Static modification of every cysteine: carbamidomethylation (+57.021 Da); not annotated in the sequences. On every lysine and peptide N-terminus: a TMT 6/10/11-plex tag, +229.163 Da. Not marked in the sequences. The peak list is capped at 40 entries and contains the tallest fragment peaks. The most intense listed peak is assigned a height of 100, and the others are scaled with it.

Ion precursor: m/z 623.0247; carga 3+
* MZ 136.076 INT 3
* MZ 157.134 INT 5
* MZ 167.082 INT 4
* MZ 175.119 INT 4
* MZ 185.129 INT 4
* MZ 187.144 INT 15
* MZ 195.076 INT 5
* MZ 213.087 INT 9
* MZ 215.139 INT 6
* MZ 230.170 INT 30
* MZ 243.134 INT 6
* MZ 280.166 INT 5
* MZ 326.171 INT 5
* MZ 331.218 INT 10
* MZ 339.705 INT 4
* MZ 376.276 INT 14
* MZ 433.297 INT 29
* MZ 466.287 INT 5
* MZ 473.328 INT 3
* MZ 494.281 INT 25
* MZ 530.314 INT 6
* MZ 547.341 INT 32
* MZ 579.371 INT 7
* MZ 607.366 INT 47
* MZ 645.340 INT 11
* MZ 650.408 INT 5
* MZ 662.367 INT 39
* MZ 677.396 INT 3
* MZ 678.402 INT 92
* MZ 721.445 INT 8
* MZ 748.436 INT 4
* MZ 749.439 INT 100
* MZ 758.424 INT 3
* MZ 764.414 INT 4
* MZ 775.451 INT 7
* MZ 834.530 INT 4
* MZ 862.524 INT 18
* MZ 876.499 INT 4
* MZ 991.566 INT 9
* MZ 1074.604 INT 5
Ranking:
  TYLAALETLDNGK - 0.99
Molecular formula: C78[13C]8H141N17[15N]2O26
Theoretical neutral mass: 1866.0504 Da
Precursor error: +1.0 ppm
Explained intensity: 92%
Bond coverage: 12 of 12
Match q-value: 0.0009
Protein: Aldehyde dehydrogenase, mitochondrial (ALDH2, P05091)
Neutral mass: 1866.052 Da
Annotation:
* MZ 136.076 INT 3 "Imm-Y"
* MZ 157.134 INT 5 "internal-LA-CO"
* MZ 167.082 INT 4 "unknown"
* MZ 175.119 INT 4 "unknown"
* MZ 185.129 INT 4 "internal-LA"
* MZ 187.144 INT 15 "internal-TL-CO"
* MZ 195.076 INT 5 "unknown"
* MZ 213.087 INT 9 "unknown"
* MZ 215.139 INT 6 "internal-TL"
* MZ 230.170 INT 30 "tag ion"
* MZ 243.134 INT 6 "internal-LE"
* MZ 280.166 INT 5 "unknown"
* MZ 326.171 INT 5 "unknown"
* MZ 331.218 INT 10 "b1"
* MZ 339.705 INT 4 "unknown"
* MZ 376.276 INT 14 "y1"
* MZ 433.297 INT 29 "y2"
* MZ 466.287 INT 5 "a2"
* MZ 473.328 INT 3 "unknown"
* MZ 494.281 INT 25 "b2"
* MZ 530.314 INT 6 "y3-NH3"
* MZ 547.341 INT 32 "y3"
* MZ 579.371 INT 7 "a3"
* MZ 607.366 INT 47 "b3"
* MZ 645.340 INT 11 "y4-NH3"
* MZ 650.408 INT 5 "a4"
* MZ 662.367 INT 39 "y4"
* MZ 677.396 INT 3 "unknown"
* MZ 678.402 INT 92 "b4"
* MZ 721.445 INT 8 "a5"
* MZ 748.436 INT 4 "unknown"
* MZ 749.439 INT 100 "b5"
* MZ 758.424 INT 3 "y5-NH3"
* MZ 764.414 INT 4 "unknown"
* MZ 775.451 INT 7 "y5"
* MZ 834.530 INT 4 "a6"
* MZ 862.524 INT 18 "b6"
* MZ 876.499 INT 4 "y6"
* MZ 991.566 INT 9 "b7"
* MZ 1074.604 INT 5 "b8-H2O"

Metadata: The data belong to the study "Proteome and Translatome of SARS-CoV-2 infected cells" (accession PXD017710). The sample material stems from Homo sapiens. The peptides come from proteins digested with trypsin. The instrument in this experiment was Q Exactive HF; ions were fragmented by HCD.